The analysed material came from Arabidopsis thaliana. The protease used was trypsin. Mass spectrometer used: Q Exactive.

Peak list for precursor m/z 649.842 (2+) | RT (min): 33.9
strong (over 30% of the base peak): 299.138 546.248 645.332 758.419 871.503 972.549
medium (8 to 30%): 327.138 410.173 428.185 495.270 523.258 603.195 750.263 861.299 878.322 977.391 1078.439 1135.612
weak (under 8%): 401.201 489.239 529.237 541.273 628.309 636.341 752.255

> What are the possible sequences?
1. YYTLIVGANER (confidence 0.99)

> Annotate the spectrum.
* 299.138 = a2
* 327.138 = b2
* 410.173 = b3-18
* 428.185 = b3
* 489.239 = y4
* 523.258 = b4-18
* 529.237 = y5-17
* 541.273 = b4
* 628.309 = y6-17
* 636.341 = b5-18
* 645.332 = y6
* 758.419 = y7
* 871.503 = y8
* 972.549 = y9
* 1135.612 = y10

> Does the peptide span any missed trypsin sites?
Missed sites: 0.

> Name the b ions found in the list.
b2, b3 and b4.

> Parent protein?
Photosynthetic NDH subunit of lumenal location 1, chloroplastic (PNSL1, O80634), residues 207 to 217 (shared; other genes: 2).